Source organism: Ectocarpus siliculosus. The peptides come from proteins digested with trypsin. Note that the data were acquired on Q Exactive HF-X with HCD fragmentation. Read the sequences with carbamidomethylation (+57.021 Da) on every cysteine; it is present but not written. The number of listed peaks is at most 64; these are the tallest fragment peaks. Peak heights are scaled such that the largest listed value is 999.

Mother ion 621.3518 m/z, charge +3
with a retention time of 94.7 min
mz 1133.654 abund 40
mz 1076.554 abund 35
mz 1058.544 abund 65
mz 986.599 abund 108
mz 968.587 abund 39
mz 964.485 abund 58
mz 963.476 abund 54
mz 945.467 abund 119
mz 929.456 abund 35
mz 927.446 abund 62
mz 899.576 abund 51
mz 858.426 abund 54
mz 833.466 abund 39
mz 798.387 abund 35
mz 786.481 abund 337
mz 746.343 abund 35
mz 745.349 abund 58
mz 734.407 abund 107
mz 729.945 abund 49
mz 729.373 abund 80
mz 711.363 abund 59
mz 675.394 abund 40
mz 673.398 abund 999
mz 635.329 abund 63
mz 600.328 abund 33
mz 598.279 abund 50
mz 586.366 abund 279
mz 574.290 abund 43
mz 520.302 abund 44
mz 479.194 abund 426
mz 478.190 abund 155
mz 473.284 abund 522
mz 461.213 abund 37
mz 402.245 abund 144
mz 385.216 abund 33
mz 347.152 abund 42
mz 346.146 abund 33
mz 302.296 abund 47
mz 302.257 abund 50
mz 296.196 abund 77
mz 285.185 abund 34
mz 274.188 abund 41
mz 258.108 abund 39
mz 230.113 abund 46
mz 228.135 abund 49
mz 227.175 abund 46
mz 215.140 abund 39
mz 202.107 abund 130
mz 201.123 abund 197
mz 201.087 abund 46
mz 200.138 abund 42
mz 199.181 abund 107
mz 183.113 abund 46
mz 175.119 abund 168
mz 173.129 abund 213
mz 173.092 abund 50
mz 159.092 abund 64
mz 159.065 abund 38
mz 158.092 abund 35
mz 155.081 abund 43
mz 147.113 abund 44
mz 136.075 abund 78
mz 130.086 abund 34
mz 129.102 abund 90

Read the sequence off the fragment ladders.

Taking the precursor at m/z 621.3518 with its charge of 3+, we get a neutral mass of 1861.034 Da.

y ladder from the C-terminus, baseline water + proton = 19.018:
y1 175.119: +156.101 = R
y2 274.188: +99.069 = V
y3 402.245: +128.057 = Q
y4 473.284: +71.039 = A
y5 586.366: +113.082 = L/I
y6 673.398: +87.032 = S
y7 786.481: +113.083 = L/I
y8 899.576: +113.095 = L/I
y9 986.599: +87.023 = S
y10 1133.654: +147.055 = F
Step from the last y ion to MH+: 728.39 = residues not identified by this step

The b series is read from the N-terminus and starts from a proton (1.007):
b2 201.123: +200.116 = a gap consistent with L/I + S, or T + V
b 600.328: +399.205 = residues not identified by this step
b 729.373: +129.045 = E
b 963.476: +234.103 = a gap consistent with A + Y, or F + S, or H + P
b 1076.554: +113.078 = L/I

Together the steps give [gap 200.116][gap 399.205]EFSLLSLAQVR, with each open stretch written as its mass. L is written for L/I.

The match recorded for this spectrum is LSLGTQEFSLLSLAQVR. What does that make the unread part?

LS weighs 200.116, for the gap of 200.116.
LGTQ weighs 399.212, for the gap of 399.205.
Calculated mass 1861.031 Da; observed 1861.034 Da.

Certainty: 0.99
What each peak is: 158.092 is y1-NH3 | 173.129 is a2 | 175.119 is y1 | 183.113 is b2-H2O | 199.181 is internal LL-CO | 200.138 is internal QV-CO | 201.123 is b2 | 227.175 is internal LL | 228.135 is internal QV | 230.113 is internal TQ | 258.108 is internal QE | 274.188 is y2 | 296.196 is b3-H2O | 385.216 is y3-NH3 | 402.245 is y3 | 473.284 is y4 | 586.366 is y5 | 600.328 is b6 | 673.398 is y6 | 711.363 is b7-H2O | 729.373 is b7 | 786.481 is y7 | 858.426 is b8-H2O | 899.576 is y8 | 945.467 is b9-H2O | 963.476 is b9 | 964.485 is b9 isotope | 968.587 is y9-H2O | 986.599 is y9 | 1058.544 is b10-H2O | 1076.554 is b10 | 1133.654 is y10